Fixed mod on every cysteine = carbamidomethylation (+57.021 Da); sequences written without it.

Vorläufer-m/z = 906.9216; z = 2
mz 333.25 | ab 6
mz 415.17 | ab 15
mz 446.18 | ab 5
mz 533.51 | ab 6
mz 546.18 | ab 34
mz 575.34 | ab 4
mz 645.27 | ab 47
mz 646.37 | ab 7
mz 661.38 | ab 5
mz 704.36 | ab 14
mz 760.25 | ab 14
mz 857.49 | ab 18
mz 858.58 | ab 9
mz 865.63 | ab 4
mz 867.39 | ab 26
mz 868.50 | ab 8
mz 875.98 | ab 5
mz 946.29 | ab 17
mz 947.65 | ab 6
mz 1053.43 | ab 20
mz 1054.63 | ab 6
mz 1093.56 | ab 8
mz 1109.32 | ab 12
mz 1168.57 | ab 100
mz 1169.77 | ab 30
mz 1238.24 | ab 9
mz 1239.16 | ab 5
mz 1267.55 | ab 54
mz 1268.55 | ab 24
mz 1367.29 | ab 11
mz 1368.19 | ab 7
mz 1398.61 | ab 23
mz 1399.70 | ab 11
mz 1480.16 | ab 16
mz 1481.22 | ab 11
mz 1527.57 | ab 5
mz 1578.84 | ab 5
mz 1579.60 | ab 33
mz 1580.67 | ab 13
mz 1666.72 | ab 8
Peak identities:
333.25  y3 +VSK
446.18  y4 +L
575.34  y5 +E
704.36  y6 +E
867.39  y7 +Y
1053.43  y8 +W
1168.57  y9 +D
1267.55  y10 +V
1398.61  y11 +M
1527.57  y12 +E
415.17  b4
546.18  b5 +M
645.27  b6 +V
760.25  b7 +D
946.29  b8 +W
1109.32  b9 +Y
1579.60  b13
1666.72  b14 +S
646.37  b6 isotope
868.50  y7 isotope
1054.63  y8 isotope
1268.55  y10 isotope
1399.70  y11 isotope
ID: [+26.0157]-TSAEMVDWYEELVSK
Probability: 90%
Modifications: an acetaldehyde adduct on the N-terminus
Calculated monoisotopic mass: 1811.8288 Da
Error: -0.1 ppm
Intensity explained: 75%
Cleavages seen: 12 of 14
Precursor neutral mass: 1811.829 Da
Order taken from the database: T1-A3

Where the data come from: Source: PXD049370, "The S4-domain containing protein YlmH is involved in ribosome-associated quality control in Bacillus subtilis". The origin of the sample is Bacillus subtilis subsp. subtilis str. 168. Recorded for this sample: strain: 168; material: cells; medium: LB; extract: anti-FLAG affinity pull-down, in-gel tryptic digest. Proteins were subjected to digestion with trypsin. The instrument used was Q Exactive Plus. MS2 resolution: low (0.5 m/z tolerance).